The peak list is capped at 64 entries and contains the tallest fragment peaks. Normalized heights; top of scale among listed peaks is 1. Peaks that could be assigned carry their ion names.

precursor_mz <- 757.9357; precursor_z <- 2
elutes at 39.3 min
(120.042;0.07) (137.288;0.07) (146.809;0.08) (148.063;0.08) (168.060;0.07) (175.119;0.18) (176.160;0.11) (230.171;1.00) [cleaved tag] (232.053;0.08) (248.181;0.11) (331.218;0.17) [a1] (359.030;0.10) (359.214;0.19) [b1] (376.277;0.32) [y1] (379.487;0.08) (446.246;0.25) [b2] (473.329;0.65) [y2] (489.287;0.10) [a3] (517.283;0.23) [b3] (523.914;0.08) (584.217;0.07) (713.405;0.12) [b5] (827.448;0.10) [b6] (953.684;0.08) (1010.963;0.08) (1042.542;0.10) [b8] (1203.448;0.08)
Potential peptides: {"[TMT6plex]-ESAPVNSQPK[TMT6plex]": "very high"}
Modified residues: a TMT 6/10/11-plex tag on the N-terminus and a TMT 6/10/11-plex tag on K10; Calculated monoisotopic mass: 1513.8506 Da; Precursor error: +4.1 ppm; Bond coverage: 7 of 9; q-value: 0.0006; Neutral mass: 1513.857 Da; Order taken from the database: P4-V5, S7-Q8

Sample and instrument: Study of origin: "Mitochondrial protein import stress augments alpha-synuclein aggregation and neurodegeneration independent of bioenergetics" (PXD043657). The sample under study is from Mus musculus. Sample conditions: material: spinal cord, Triton X-100 insoluble fraction; extract: 0.5% Triton X-100 insoluble fraction. Digest: trypsin. Note that the instrument was Orbitrap Fusion Lumos.